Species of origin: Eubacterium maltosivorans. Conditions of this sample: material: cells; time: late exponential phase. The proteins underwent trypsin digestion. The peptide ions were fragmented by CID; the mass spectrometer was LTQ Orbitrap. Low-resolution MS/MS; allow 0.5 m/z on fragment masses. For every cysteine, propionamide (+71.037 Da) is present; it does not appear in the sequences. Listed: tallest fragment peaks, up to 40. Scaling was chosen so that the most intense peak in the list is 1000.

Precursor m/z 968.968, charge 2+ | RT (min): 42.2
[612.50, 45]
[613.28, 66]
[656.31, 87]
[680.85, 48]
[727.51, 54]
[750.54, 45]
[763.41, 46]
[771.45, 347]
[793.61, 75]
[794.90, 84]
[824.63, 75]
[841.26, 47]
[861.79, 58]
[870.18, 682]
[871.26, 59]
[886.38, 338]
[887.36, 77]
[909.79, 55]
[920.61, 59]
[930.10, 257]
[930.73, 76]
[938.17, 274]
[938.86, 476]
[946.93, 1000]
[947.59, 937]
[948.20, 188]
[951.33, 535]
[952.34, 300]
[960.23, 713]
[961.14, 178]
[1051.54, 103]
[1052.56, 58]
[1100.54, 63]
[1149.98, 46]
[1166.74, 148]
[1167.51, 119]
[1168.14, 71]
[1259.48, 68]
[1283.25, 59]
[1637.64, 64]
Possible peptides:
* TPGREDDDEEIKLYTR [0.99]
Chemical formula: C81H129N23O32 | Theoretical neutral mass: 1935.9174 Da | Share of listed intensity explained: 33% | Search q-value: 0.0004 | Protein: PTS glucose transporter subunit IIA (CPZ25_020425, A0A4P9CF28) | Protein's organism: Eubacterium maltosivorans | Measured neutral mass: 1935.921 Da | Stretches of unproven order: T1-P2, G3-R4, E5-D6, I11-R16
Peak assignments: {"656.31": "b6", "763.41": "y12(2+)", "771.45": "b7", "793.61": "y6", "870.18": "y14(2+)", "886.38": "b8", "887.36": "b8 isotope", "960.23": "precursor-H2O(2+)", "1051.54": "y8", "1052.56": "y8 isotope", "1166.74": "y9"}